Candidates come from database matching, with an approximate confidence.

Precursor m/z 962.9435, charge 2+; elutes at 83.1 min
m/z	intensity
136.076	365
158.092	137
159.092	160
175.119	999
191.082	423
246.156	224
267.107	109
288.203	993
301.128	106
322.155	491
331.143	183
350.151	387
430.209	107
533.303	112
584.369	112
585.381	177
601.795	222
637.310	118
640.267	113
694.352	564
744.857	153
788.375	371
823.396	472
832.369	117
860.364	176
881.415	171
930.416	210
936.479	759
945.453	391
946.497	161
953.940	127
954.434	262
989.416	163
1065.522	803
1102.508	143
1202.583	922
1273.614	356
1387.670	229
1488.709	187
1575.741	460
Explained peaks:
175.119 → y1 +R
694.352 → y6
823.396 → y7 +E
936.479 → y8 +I
1065.522 → y9 +E
1202.583 → y10 +H
601.795 → y10^2
1273.614 → y11 +A
637.310 → y11^2
1387.670 → y12 +N
1488.709 → y13 +T
744.857 → y13^2
1575.741 → y14 +S
788.375 → y14^2
881.415 → y15^2 +W
350.151 → b2 +YW
860.364 → b7
989.416 → b8 +E
158.092 → y1-NH3
322.155 → a2
832.369 → a7
953.940 → precursor-H2O^2
954.434 → precursor-NH3^2
267.107 → int. HE
136.076 → immonium Y
159.092 → immonium W
First choice: YWSTNAHEIEGTVFDR
Match confidence: almost certain
Could also be: none
Modifications: none
Calculated mass: 1923.8751 Da
Precursor error: -1.4 ppm
Share of listed intensity explained: 73%
Bonds covered: 11 of 15
Observed mass: 1923.872 Da

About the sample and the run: Sampled organism(s): Mus musculus. The sample: genotype: wild type. Proteins were proteolysed with trypsin. Acquired with HCD fragmentation.